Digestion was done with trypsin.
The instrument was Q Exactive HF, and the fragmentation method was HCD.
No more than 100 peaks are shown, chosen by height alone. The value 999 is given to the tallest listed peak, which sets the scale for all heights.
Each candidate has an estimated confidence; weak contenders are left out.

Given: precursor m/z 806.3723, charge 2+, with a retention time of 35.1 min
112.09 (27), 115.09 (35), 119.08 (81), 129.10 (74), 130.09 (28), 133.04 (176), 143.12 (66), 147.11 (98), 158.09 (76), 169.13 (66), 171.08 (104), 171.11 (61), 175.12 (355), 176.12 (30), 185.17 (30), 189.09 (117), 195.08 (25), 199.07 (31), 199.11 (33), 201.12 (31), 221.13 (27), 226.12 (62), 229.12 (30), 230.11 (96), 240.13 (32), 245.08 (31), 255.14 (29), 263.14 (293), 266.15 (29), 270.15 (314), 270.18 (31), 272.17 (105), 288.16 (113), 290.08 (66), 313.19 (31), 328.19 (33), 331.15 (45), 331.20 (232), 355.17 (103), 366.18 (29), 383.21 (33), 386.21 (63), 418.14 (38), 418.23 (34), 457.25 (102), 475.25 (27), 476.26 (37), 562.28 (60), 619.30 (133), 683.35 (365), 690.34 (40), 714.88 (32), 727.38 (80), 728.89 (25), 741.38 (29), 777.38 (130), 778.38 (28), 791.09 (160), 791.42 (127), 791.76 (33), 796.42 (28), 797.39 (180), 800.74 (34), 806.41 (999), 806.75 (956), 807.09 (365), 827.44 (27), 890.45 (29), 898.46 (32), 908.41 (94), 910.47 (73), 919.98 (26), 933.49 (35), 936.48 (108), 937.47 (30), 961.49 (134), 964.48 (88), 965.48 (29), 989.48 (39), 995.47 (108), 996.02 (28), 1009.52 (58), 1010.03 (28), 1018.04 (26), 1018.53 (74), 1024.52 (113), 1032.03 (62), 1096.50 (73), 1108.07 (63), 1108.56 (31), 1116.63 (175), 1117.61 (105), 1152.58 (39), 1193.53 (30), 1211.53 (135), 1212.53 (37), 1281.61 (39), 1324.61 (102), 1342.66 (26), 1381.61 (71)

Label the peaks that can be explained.
147.11 (y1) | 331.20 (y3) | 418.23 (y4) | 475.25 (y5) | 562.28 (y6) | 619.30 (y7) | 690.34 (y8) | 777.38 (y9) | 908.41 (y10) | 1096.50 (y12) | 1211.53 (y13) | 1324.61 (y14) | 189.09 (b2) | 288.16 (b3) | 129.10 (y1-H2O) | 130.09 (y1-NH3) | 313.19 (y3-H2O) | 1193.53 (y13-H2O) | 171.08 (b2-H2O) | 270.15 (b3-H2O) | 797.39 (prec-H2O 2+) | 328.19 (int VLD) | 778.38 (y9 13C) | 1212.53 (y13 13C)

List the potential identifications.
TSVLDTSMSAGSGSPSK
Match probability: 99%

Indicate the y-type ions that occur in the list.
y1, y3, y4, y5, y6, y7, y8, y9, y10, y12, y13 and y14.

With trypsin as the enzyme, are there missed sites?
None were missed.

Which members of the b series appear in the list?
b2 and b3.